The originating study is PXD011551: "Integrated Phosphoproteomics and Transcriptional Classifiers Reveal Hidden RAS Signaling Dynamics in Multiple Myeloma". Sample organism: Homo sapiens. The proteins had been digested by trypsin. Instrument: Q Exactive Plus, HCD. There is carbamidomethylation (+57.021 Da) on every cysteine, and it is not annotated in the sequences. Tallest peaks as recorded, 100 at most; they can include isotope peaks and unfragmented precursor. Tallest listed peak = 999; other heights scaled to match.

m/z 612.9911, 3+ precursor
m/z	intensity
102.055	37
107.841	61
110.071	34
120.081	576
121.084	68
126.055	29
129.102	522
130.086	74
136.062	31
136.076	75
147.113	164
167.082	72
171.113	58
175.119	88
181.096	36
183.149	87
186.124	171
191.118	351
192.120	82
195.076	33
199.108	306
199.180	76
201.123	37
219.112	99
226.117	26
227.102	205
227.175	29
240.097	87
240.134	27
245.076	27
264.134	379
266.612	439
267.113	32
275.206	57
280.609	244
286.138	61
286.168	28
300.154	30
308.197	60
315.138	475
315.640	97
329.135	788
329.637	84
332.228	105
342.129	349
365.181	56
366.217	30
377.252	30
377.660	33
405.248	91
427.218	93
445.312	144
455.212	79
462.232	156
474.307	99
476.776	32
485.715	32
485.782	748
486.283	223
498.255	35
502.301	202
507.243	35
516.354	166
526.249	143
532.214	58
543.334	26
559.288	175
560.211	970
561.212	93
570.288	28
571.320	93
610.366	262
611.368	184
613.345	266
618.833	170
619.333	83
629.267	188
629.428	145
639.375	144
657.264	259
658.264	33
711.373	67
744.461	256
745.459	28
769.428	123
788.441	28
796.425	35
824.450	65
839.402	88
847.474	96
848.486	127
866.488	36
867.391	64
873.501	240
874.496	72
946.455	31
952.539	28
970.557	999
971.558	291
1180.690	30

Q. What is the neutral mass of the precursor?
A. Result 1835.951 Da; calc: (m/z − 1.00728) × 3.

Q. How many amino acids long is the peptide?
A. It contains 17 residues.

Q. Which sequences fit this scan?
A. TPS[Phospho]PPPPIPEDIALGKK
Probability: 90%
Not ruled out: T[Phospho]PSPPPPIPEDIALGKK (confidence 10%)
These differ only in where the modification sits.

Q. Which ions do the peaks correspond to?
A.
- 102.055: immonium E
- 129.102: y1-H2O
- 130.086: y1-NH3
- 147.113: y1
- 171.113: a2
- 181.096: b2-H2O
- 186.124: GK internal
- 199.108: b2
- 227.102: PE internal
- 245.076: ED internal
- 275.206: y2
- 300.154: DIA internal
- 308.197: PPI internal
- 332.228: y3
- 342.129: PED internal
- 365.181: b4-H3PO4
- 405.248: PPPI internal
- 445.312: y4
- 455.212: IPED internal
- 462.232: b5-H3PO4
- 476.776: y9-H2O²⁺
- 485.782: y9²⁺
- 486.283: y9²⁺ M+1
- 502.301: PPPPI internal
- 516.354: y5
- 526.249: PEDIA internal
- 532.214: a5
- 559.288: b6-H3PO4
- 560.211: b5
- 561.212: b5 M+1
- 629.267: a6
- 629.428: y6
- 639.375: y12²⁺
- 657.264: b6
- 658.264: b6 M+1
- 744.461: y7
- 745.459: y7 M+1
- 769.428: b8-H3PO4
- 839.402: a8
- 867.391: b8
- 873.501: y8
- 946.455: b9-H2O
- 952.539: y9-H2O
- 970.557: y9
- 971.558: y9 M+1
- 1180.690: y11